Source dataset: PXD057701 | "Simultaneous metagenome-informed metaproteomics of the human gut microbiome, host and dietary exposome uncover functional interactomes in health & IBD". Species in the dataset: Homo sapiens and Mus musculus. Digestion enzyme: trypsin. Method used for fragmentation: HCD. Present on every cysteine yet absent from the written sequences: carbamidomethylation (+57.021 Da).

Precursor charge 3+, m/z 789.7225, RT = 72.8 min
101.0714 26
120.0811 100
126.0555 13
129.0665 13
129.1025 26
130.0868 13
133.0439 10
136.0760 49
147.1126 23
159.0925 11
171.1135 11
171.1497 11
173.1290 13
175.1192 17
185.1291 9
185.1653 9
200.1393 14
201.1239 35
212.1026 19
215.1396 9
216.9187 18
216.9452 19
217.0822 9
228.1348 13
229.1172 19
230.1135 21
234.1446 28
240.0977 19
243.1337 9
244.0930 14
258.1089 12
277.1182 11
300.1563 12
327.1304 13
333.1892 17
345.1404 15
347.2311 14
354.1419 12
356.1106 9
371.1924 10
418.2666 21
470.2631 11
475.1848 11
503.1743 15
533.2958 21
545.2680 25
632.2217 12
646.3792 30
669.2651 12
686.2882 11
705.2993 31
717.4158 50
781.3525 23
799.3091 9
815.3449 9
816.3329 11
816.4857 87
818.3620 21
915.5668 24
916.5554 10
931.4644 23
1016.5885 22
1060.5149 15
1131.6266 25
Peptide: QQNSNGGFSSTQDTVVALDALSK
Conf.: 99%
Modifications: none
Chemical formula: C98H159N29O39
Theoretical neutral mass: 2366.1350 Da
Precursor error: +4.5 ppm
Explained intensity: 62%
Bond coverage: 12 of 22
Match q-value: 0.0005
Precursor neutral mass: 2366.146 Da
Residues the ladder does not order: Q1-G7, F8-Q12
What each peak is:
m/z 101.0714: a_1
m/z 120.0811: imm. F
m/z 129.1025: y_1-H2O
m/z 130.0868: y_1-NH3
m/z 147.1126: y_1
m/z 171.1135: int VA
m/z 185.1291: int AL
m/z 201.1239: y_4-NH3²⁺
m/z 212.1026: int TQ-H2O
m/z 217.0822: int DT
m/z 229.1172: int LD
m/z 230.1135: int TQ
m/z 234.1446: y_2
m/z 240.0977: b_2-NH3
m/z 244.0930: int QD
m/z 300.1563: int ALD
m/z 327.1304: int TQD-H2O
m/z 345.1404: int TQD
m/z 347.2311: y_3
m/z 354.1419: b_3-NH3
m/z 371.1924: int ALDA
m/z 418.2666: y_4
m/z 533.2958: y_5
m/z 646.3792: y_6
m/z 669.2651: b_7-NH3
m/z 686.2882: b_7
m/z 717.4158: y_7
m/z 815.3449: b_8-H2O
m/z 816.3329: b_8-NH3
m/z 816.4857: y_8
m/z 915.5668: y_9
m/z 1016.5885: y_10
m/z 1131.6266: y_11